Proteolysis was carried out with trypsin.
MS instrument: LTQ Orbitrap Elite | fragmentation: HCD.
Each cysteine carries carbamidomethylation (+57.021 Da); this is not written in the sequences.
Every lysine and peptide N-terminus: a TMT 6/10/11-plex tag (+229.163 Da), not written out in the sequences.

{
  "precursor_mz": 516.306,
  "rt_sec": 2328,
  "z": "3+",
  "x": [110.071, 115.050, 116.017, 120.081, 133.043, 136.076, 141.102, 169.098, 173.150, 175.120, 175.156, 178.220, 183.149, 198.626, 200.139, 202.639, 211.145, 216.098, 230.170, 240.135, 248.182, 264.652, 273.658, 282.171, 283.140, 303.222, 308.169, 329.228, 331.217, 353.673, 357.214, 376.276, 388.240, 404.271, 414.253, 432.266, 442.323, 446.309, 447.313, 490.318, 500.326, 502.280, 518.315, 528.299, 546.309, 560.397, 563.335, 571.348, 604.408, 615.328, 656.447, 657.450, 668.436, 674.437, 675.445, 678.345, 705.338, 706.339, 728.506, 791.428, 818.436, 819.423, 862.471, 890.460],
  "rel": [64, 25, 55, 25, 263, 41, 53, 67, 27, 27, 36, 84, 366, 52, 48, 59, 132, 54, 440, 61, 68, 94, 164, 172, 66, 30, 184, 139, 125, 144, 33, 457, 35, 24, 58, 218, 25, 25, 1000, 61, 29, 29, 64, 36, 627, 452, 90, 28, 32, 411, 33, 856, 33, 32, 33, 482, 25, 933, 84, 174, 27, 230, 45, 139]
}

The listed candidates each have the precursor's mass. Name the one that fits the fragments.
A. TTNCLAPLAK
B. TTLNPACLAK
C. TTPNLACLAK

Answer A: TTNCLAPLAK. The counts of b and y ions that match are 11 for A, 5 for B and 5 for C.

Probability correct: 99%
Identified fragments: y1 376.276, y2 447.313, y3 560.397, y4 657.450, y4++ 329.228, b1 331.217, b2 432.266, b3 546.309, b4 706.339, b5 819.423, b6 890.460, b2-H2O 414.253, b3-H2O 528.299, a1 303.222, a2 404.271, a3 518.315, a4 678.345, a5 791.428, a6 862.471, int AP-CO 141.102, int AP 169.098, int PL-CO 183.149, int PL 211.145, int TN 216.098, imm(C(cam)) 133.043, whole tag 230.170